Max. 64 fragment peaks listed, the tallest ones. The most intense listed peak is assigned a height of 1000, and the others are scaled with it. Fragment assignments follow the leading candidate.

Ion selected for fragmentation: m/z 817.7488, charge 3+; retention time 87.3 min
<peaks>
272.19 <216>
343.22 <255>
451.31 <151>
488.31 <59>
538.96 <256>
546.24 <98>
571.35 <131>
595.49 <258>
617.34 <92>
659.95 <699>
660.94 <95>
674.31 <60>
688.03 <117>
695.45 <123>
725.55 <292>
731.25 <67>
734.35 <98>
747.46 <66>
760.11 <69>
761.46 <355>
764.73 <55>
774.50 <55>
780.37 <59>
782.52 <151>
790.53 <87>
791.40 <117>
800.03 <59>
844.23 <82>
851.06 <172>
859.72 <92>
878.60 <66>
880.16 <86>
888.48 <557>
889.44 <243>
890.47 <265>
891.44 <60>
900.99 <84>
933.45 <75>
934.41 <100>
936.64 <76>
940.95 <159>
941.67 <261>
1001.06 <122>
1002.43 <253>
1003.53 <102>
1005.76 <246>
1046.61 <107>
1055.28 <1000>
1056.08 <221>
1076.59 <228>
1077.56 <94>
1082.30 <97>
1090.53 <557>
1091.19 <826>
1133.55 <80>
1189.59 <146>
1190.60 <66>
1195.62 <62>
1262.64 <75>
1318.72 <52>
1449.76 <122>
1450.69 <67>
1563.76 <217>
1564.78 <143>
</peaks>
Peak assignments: 272.19 y2 +PR; 343.22 y3 +A; 571.35 y5 +EV; 734.35 y6 +Y; 791.40 y7 +G; 888.48 y8 +P; 1002.43 y9 +N; 1133.55 y10 +M; 1262.64 y11 +E; 890.47 b6; 1076.59 b7 +W; 538.96 b7(2+); 1189.59 b8 +L; 595.49 b8(2+); 1318.72 b9 +E; 659.95 b9(2+); 1449.76 b10 +M; 725.55 b10(2+); 1563.76 b11 +N; 782.52 b11(2+); 859.72 b13(2+) +PG; 940.95 b14(2+) +Y; 1005.76 b15(2+) +E; 1055.28 b16(2+) +V; 1090.53 b17(2+) +A; 889.44 y8 13C; 891.44 b6 13C; 1003.53 y9 13C; 1077.56 b7 13C; 1190.60 b8 13C; 1450.69 b10 13C; 1564.78 b11 13C
ID: [TMTpro]-ASQLDAWLEMNPGYEVAPR
ID confidence: 99%
Elemental formula: C103[13C]7H168N26[15N]2O33S; Explained intensity: 64%; Backbone bonds with an ion: 12 of 18; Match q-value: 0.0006; Protein's organism: Homo sapiens; Residues whose order the peaks leave open: A1-A6, P18-R19

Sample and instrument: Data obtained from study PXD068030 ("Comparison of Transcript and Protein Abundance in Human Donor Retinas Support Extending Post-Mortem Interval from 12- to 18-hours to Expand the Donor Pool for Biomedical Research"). This sample is of Homo sapiens origin. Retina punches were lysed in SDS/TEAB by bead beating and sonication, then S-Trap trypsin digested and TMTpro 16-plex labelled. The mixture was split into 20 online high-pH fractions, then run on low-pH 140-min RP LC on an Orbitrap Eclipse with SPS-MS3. The sample: material: retina (macular punch inferior to fovea); mixed in multiplex: post-mortem interval 12 h and 18 h, 7 donors; fraction: high pH fraction 26% acetonitrile. Enzyme used for proteolysis: trypsin. Instrument: Orbitrap Eclipse, CID. MS2 resolution: low (0.5 m/z tolerance).